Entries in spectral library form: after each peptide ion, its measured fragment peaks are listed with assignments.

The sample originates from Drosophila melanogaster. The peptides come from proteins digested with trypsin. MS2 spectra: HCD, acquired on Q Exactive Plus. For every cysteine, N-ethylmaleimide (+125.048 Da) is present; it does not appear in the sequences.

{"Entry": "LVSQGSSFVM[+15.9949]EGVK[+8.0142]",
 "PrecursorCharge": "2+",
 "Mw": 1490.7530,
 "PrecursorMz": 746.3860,
 "peakList": [[105.066, 0.16], [110.072, 0.03], [118.279, 0.05], [129.103, 0.08], [136.076, 0.07], [137.104, 0.05], [137.117, 0.08, "y1-H2O"], [142.179, 0.03], [147.113, 0.03], [155.127, 0.12, "y1"], [181.061, 0.08], [185.165, 1.00, "a2"], [187.108, 0.04, "int VS"], [198.088, 0.05, "int SQ-H2O"], [199.072, 0.07], [213.160, 0.61, "b2"], [216.098, 0.47, "int SQ"], [273.120, 0.13, "int SQG"], [299.208, 0.04], [300.192, 0.10, "b3"], [311.217, 0.10, "y3"], [317.218, 0.06], [325.151, 0.03], [342.141, 0.03], [360.152, 0.04, "int SQGS"], [410.240, 0.05, "b4-H2O"], [428.252, 0.04, "b4"], [440.260, 0.09, "y4"], [485.272, 0.04, "b5"], [587.295, 0.21, "y5"], [587.786, 0.13, "y11-H2O²⁺"], [596.792, 0.05, "y11²⁺"], [604.780, 0.04], [605.271, 0.03], [609.815, 0.06], [613.785, 0.10], [622.298, 0.04], [622.790, 0.06], [631.303, 0.10, "y12-H2O²⁺"], [631.799, 0.10, "y12-NH3²⁺"], [640.309, 0.21, "y12²⁺"], [669.396, 0.03], [686.364, 0.19, "y6"], [723.880, 0.07], [727.385, 0.04], [728.388, 0.05], [728.870, 0.05], [736.862, 0.05], [737.377, 0.09, "prec-H2O²⁺"], [769.433, 0.03, "y7-CH4SO"], [833.432, 0.19, "y7"], [856.465, 0.05, "y8-CH4SO"], [920.464, 0.28, "y8"], [943.502, 0.05, "y9-CH4SO"], [1000.518, 0.22, "y10-CH4SO"], [1007.496, 0.22, "y9"], [1046.504, 0.05, "y10-H2O"], [1063.515, 0.04], [1064.518, 0.87, "y10"], [1175.550, 0.06, "y11-NH3"], [1192.576, 0.08, "y11"], [1215.611, 0.16, "y12-CH4SO"], [1261.600, 0.05, "y12-H2O"], [1279.610, 0.58, "y12"]]}
Reliability: 99%